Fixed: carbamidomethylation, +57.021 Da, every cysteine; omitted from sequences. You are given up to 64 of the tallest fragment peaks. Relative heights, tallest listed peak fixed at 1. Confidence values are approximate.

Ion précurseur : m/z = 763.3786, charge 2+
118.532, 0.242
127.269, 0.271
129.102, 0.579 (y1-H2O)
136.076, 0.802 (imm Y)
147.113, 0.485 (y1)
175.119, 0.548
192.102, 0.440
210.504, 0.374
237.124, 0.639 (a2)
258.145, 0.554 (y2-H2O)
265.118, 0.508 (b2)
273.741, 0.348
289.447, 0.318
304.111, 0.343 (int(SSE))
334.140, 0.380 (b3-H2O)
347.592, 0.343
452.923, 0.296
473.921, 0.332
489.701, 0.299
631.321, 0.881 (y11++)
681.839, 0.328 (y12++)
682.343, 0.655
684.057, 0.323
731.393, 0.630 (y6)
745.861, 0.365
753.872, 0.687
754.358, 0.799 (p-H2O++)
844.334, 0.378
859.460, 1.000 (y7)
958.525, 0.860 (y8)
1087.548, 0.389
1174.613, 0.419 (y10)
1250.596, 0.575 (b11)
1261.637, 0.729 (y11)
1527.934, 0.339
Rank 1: YTSSEVQALRDEK
Conf.: 99%
Modifications: none
Molecular formula: C64H104N18O25
Calculated mass: 1524.7420 Da
Precursor error: +0.4 ppm
Bond coverage: 8 of 12
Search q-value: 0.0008
Taxon: Marchantia polymorpha
Measured neutral mass: 1524.743 Da
Order not shown by the fragments: S4-E5, A8-D11

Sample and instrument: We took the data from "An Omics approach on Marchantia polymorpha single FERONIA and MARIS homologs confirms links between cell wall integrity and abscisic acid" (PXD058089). The sample derives from Marchantia polymorpha. Experimental condition: run type: fraction series; material: thallus with rhizoids; pooled conditions: Tak-1, Tak-2, Mpfer-1, Mpmri-1; extract: strong cation exchange fractionation; fraction: SCX fraction 8. The digestion used trypsin. Note that the data were acquired on Q Exactive Plus with HCD fragmentation.